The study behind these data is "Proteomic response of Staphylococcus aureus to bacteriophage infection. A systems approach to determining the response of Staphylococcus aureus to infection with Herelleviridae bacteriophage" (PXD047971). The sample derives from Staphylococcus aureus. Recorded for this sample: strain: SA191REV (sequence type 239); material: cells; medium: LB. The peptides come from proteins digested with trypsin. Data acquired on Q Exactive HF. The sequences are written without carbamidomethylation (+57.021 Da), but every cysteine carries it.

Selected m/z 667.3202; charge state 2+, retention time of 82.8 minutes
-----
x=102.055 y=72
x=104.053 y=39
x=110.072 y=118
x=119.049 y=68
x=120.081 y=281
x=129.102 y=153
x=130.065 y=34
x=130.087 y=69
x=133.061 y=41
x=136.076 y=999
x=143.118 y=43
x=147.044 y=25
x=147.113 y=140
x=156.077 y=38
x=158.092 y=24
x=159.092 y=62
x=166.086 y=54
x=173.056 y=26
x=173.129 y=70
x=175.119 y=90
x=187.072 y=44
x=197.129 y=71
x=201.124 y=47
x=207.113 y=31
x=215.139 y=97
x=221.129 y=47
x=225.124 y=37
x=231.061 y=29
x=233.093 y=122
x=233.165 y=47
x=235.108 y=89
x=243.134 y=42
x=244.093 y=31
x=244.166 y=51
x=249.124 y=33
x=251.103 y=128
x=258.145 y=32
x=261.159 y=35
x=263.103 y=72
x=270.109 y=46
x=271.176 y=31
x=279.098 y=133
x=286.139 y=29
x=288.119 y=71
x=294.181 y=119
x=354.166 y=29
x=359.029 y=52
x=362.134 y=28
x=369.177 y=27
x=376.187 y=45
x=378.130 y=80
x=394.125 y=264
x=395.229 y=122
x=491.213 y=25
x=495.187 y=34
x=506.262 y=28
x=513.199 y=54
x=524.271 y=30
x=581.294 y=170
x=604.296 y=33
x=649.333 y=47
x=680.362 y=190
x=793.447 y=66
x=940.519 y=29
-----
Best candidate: YDDFIVGETFK (0.99)
PTMs: none; Chemical formula: C63H88N12O20; Mass error: +1.5 ppm; Share of listed intensity explained: 69%; Cleavages seen: 9 of 10; Order not fixed by the main ion series: Y1-D2
Explained peaks: imm(E) (102.055), imm(F) (120.081), y_1-H2O (129.102), y_1-NH3 (130.087), imm(Y) (136.076), y_1 (147.113), internal GE (187.072), internal TF-CO (221.129), internal DD (231.061), internal FI-CO (233.165), internal DF-CO (235.108), internal TF (249.124), a_2 (251.103), internal FI (261.159), internal DF (263.103), internal GET-H2O (270.109), b_2 (279.098), internal VGE (286.139), internal GET (288.119), y_2 (294.181), internal DFI (376.187), internal DDF (378.130), b_3 (394.125), y_3 (395.229), internal DDFI (491.213), y_4-H2O (506.262), y_4 (524.271), y_5 (581.294), y_6 (680.362), y_7 (793.447), y_8 (940.519)